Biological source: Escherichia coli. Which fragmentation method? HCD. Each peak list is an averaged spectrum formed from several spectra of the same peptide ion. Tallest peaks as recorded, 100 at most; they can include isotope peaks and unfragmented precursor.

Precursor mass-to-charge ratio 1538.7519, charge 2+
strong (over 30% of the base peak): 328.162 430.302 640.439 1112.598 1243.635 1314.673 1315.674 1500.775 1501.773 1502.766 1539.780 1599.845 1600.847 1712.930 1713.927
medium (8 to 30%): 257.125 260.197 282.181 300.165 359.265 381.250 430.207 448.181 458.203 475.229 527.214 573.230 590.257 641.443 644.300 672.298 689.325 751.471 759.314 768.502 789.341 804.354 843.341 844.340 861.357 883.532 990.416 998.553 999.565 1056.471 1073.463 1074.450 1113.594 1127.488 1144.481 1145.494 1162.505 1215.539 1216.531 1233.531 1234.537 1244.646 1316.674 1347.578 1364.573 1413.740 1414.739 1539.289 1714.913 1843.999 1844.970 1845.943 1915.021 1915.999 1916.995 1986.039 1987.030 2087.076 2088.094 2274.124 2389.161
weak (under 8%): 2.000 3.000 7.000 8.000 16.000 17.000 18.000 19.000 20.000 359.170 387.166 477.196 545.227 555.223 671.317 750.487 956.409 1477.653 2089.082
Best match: AANAFDVDGETAAMLVSVAMNDDQPLAVLK [tentative]; alternatively AANAFDVDGETAAMLVSVAMNDDQPIAVLK [tentative]
Ion assignments, taking the likeliest candidate:
| m/z | ion |
|---|---|
| 257.125 | b3 |
| 260.197 | y2 |
| 282.181 | internal PLA |
| 300.165 | a4 |
| 328.162 | b4 |
| 359.265 | y3 |
| 381.250 | internal PLAV |
| 430.302 | y4 |
| 448.181 | internal NAFD |
| 458.203 | b5-NH3 |
| 475.229 | b5 |
| 477.196 | internal FDVD |
| 573.230 | b6-NH3 |
| 590.257 | b6 |
| 640.439 | y6 |
| 641.443 | y6 M+1 |
| 671.317 | b7-H2O |
| 672.298 | b7-NH3 |
| 689.325 | b7 |
| 751.471 | y7-NH3 |
| 768.502 | y7 |
| 804.354 | b8 |
| 883.532 | y8 |
| 990.416 | b10 |
| 998.553 | y9 |
| 999.565 | y9 M+1 |
| 1073.463 | b11-H2O |
| 1074.450 | b11-NH3 |
| 1112.598 | y10 |
| 1113.594 | y10 M+1 |
| 1144.481 | b12-H2O |
| 1145.494 | b12-H2O M+1 |
| 1162.505 | b12 |
| 1215.539 | b13-H2O |
| 1216.531 | b13-H2O M+1 |
| 1233.531 | b13 |
| 1234.537 | b13 M+1 |
| 1243.635 | y11 |
| 1244.646 | y11 M+1 |
| 1314.673 | y12 |
| 1315.674 | y12 M+1 |
| 1316.674 | y12 M+2 |
| 1364.573 | b14 |
| 1413.740 | y13 |
| 1414.739 | y13 M+1 |
| 1477.653 | b15 |
| 1500.775 | y14 |
| 1501.773 | y14 M+1 |
| 1502.766 | y14 M+2 |
| 1599.845 | y15 |
| 1600.847 | y15 M+1 |
| 1712.930 | y16 |
| 1713.927 | y16 M+1 |
| 1714.913 | y16 M+2 |
| 1915.021 | y18 |
| 1915.999 | y18 M+1 |
| 1916.995 | y18 M+2 |
| 1986.039 | y19 |
| 1987.030 | y19 M+1 |
| 2087.076 | y20 |
| 2088.094 | y20 M+1 |
| 2089.082 | y20 M+2 |